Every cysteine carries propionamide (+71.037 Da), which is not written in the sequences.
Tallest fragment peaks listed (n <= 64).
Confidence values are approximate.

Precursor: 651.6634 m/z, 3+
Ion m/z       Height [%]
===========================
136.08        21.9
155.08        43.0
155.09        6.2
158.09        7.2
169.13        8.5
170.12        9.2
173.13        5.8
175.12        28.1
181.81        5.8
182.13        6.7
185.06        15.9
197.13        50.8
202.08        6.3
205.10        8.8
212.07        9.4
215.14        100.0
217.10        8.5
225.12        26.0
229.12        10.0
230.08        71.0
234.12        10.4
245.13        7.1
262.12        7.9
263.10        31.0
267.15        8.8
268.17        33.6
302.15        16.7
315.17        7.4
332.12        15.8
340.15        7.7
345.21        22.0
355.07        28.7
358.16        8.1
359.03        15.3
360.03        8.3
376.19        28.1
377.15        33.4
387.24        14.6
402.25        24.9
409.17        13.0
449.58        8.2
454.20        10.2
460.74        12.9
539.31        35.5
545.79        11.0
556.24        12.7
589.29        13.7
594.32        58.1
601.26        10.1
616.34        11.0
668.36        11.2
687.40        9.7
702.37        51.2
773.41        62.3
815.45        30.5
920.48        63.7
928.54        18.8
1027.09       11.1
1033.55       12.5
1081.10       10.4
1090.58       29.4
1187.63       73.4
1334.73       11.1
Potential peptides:
1) EIDNFFPGLFAYHNIR: 99%
Protein match: Protein phosphatase Slingshot homolog 1 (SSH1, Q8WYL5); Taxon: Homo sapiens; Observed mass: 1951.968 Da
Annotated peaks:
- 136.08: immonium Y
- 155.08: int PG
- 158.09: y(1)-NH3
- 175.12: y(1)
- 202.08: int DN-CO
- 215.14: a(2)
- 225.12: b(2)-H2O
- 229.12: int ID
- 230.08: int DN
- 234.12: int NF-CO
- 262.12: int NF
- 268.17: int PGL
- 302.15: int FPG
- 340.15: b(3)-H2O
- 358.16: b(3)
- 377.15: int DNF
- 402.25: y(3)
- 454.20: b(4)-H2O
- 460.74: y(7)^2+
- 539.31: y(4)
- 545.79: y(9)^2+
- 594.32: y(10)^2+
- 601.26: b(5)-H2O
- 702.37: y(5)
- 773.41: y(6)
- 920.48: y(7)
- 1033.55: y(8)
- 1090.58: y(9)
- 1187.63: y(10)

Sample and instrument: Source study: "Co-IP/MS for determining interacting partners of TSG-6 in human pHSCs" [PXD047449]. This one is from Homo sapiens. Protease used: trypsin. Fragmentation by HCD; spectra measured on Orbitrap Fusion.